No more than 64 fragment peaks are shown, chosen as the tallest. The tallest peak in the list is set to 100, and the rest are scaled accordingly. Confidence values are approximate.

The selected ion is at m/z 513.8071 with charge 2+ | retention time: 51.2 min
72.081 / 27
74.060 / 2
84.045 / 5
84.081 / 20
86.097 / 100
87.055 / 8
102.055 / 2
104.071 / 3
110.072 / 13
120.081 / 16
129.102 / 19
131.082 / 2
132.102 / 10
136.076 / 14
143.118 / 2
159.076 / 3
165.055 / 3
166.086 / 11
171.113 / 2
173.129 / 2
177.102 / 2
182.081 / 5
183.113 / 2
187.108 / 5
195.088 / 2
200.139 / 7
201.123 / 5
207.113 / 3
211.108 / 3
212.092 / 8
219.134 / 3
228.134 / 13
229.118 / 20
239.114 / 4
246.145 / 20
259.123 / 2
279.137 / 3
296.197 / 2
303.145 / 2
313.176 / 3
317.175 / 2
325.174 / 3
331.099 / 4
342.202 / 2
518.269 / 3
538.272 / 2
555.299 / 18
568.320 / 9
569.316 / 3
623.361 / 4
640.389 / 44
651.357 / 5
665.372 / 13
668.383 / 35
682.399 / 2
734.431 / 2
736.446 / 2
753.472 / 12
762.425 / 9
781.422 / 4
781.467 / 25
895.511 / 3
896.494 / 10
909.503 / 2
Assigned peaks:
86.10 → Imm-L/I
640.39 → a6
668.38 → b6
72.08 → Imm-V
781.47 → b7
246.15 → y2
229.12 → y2-NH3
555.30 → b5
228.13 → y2-H2O
753.47 → a7
132.10 → y1
87.06 → Imm-N
651.36 → b6-NH3
895.51 → b8
143.12 → a2
538.27 → b5-NH3
171.11 → b2
342.20 → y3-NH3
Top hit: VARNNILNL, probability 65%; alternatively VQRGNILNL, probability 35%
Different peptides fit this precursor.

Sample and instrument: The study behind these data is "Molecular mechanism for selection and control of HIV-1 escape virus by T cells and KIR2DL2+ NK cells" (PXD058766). The study covers Homo sapiens and Human immunodeficiency virus 1. Conditions of this sample: strain: CD4.221-C*12:02; material: B lymphoblastoid cells; treatment: HIV-1 NL4-3 PolV472A infection; genotype: virus Pol V472A mutant; time: 3 days post infection; extract: HLA class I peptides (W6/32 immunoprecipitation); fraction: even fraction pool. Take into account that no protease digestion was applied to these peptides. The mass spectrometer was Q Exactive HF.